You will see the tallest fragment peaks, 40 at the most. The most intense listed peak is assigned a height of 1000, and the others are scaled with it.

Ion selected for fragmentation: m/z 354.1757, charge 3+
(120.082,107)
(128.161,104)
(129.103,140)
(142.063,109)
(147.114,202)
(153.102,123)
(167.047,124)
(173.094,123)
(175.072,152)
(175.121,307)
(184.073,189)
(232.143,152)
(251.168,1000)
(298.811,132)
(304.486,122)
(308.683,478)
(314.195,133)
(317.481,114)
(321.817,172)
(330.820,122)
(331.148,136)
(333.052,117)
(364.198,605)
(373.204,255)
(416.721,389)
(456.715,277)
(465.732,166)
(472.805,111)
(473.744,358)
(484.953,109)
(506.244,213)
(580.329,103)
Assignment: NNSEDGIRR [confident]
Mods: none
Molecular formula: C40H69N17O17
Theoretical neutral mass: 1059.5057 Da
Mass error: -0.4 ppm
Backbone bonds with an ion: 6 of 8
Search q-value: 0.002
Organism: Trichoplusia ni
Interpreted peaks:
(120.082,107) = none
(128.161,104) = none
(129.103,140) = none
(142.063,109) = none
(147.114,202) = none
(153.102,123) = none
(167.047,124) = none
(173.094,123) = none
(175.072,152) = none
(175.121,307) = y(1)+
(184.073,189) = none
(232.143,152) = none
(251.168,1000) = y(4)++
(298.811,132) = none
(304.486,122) = none
(308.683,478) = y(5)++
(314.195,133) = y(2)-NH3+
(317.481,114) = none
(321.817,172) = none
(330.820,122) = none
(331.148,136) = none
(333.052,117) = none
(364.198,605) = y(6)-H2O++
(373.204,255) = y(6)++
(416.721,389) = y(7)++
(456.715,277) = none
(465.732,166) = none
(472.805,111) = none
(473.744,358) = y(8)++
(484.953,109) = none
(506.244,213) = none
(580.329,103) = none

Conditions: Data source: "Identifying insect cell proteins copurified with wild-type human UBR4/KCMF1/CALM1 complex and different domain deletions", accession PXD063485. The analysed material came from Trichoplusia ni. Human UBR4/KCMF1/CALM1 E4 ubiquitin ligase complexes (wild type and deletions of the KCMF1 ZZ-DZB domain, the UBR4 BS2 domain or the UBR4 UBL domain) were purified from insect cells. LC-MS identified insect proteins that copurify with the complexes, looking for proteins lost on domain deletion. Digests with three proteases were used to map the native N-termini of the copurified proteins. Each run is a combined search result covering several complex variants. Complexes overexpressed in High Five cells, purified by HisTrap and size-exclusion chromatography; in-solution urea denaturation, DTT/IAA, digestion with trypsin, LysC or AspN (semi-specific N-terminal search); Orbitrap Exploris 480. The sample: strain: High Five cells; material: purified recombinant human UBR4/KCMF1/CALM1 complex with copurified insect proteins; extract: HisTrap affinity and size-exclusion purification. For digestion, trypsin was used. Instrument and fragmentation method: Orbitrap Exploris 480, HCD.